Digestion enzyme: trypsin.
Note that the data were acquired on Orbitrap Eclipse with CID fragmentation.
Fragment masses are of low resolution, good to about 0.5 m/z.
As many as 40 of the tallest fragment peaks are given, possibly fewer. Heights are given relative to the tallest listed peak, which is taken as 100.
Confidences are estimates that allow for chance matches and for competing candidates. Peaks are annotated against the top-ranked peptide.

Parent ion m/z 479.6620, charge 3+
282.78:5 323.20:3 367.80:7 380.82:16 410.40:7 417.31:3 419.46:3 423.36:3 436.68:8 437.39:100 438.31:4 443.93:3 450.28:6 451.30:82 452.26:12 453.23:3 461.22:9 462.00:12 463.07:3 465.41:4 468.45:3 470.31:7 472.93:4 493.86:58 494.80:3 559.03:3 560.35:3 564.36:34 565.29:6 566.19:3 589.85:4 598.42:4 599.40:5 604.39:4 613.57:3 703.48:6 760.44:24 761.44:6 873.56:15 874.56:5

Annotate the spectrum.
367.80 is y4²⁺, 380.82 is b5²⁺, 417.31 is y5²⁺, 437.39 is b6²⁺, 451.30 is y1, 452.26 is y1 M+1, 493.86 is b7²⁺, 564.36 is y2, 565.29 is y2 M+1, 604.39 is b3, 703.48 is b4, 760.44 is b5, 761.44 is b5 M+1, 873.56 is b6, 874.56 is b6 M+1

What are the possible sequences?
[+304.2071]-SVIVGLIK[+304.2071] (prob. 99%)